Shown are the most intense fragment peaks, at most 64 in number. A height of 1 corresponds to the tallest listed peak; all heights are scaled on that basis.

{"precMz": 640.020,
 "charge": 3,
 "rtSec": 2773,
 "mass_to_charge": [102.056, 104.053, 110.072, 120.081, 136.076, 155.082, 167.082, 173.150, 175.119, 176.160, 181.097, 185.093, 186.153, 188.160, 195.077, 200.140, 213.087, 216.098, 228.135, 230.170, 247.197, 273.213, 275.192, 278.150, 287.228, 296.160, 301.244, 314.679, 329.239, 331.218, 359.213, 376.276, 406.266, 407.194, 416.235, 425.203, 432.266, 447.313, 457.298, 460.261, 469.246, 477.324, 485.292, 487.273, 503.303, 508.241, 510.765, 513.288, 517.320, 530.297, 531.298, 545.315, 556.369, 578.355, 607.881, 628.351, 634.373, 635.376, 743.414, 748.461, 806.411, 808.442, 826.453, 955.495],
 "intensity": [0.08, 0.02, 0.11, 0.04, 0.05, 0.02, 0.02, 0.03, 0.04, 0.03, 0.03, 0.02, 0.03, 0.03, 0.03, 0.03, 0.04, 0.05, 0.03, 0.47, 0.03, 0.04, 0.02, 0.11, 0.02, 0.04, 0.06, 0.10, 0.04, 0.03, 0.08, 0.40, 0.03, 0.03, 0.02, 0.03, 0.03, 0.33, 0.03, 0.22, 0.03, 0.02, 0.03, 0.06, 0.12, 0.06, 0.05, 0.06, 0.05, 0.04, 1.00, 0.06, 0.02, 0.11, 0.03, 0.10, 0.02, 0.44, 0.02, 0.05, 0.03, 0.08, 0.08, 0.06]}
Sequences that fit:
- (+229.16)-ETAPPTETNLGMAK(+229.16) 0.99
PTMs: a TMT 6/10/11-plex tag on the N-terminus and a TMT 6/10/11-plex tag on K14
Elemental formula: C77[13C]8H142N18[15N]2O27S
Share of listed intensity explained: 73%
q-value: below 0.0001
Protein match: Microtubule-associated protein 4 (Map4, P27546)
Location: 459-472
Protein's organism: Mus musculus
Observed mass: 1917.038 Da
Annotation: 376.276 -> y1; 447.313 -> y2; 578.355 -> y3; 635.376 -> y4; 748.461 -> y5; 359.213 -> b1; 460.261 -> b2; 531.298 -> b3; 628.351 -> b4; 826.453 -> b6; 955.495 -> b7; 513.288 -> b3-18; 808.442 -> b6-18; 331.218 -> a1; 432.266 -> a2; 503.303 -> a3; 200.140 -> internal NL-28; 216.098 -> internal TN; 228.135 -> internal NL; 278.150 -> internal PPT-18; 296.160 -> internal PPT; 425.203 -> internal PPTE; 102.056 -> imm(E); 104.053 -> imm(M); 230.170 -> intact tag

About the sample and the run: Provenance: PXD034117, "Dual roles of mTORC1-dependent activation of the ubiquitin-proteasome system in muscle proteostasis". The sample under study is from Mus musculus. Gastrocnemius or tibialis anterior lysed in SDC, trypsin digested, TMT 10-plex labeled, high-pH fractionated into 12 fractions; nanoLC (EASY-nLC 1000, C18, 90 min gradient) on Q Exactive HF, HCD. Sample conditions: material: skeletal muscle. Enzymatic digestion was performed using trypsin. Run on Q Exactive HF.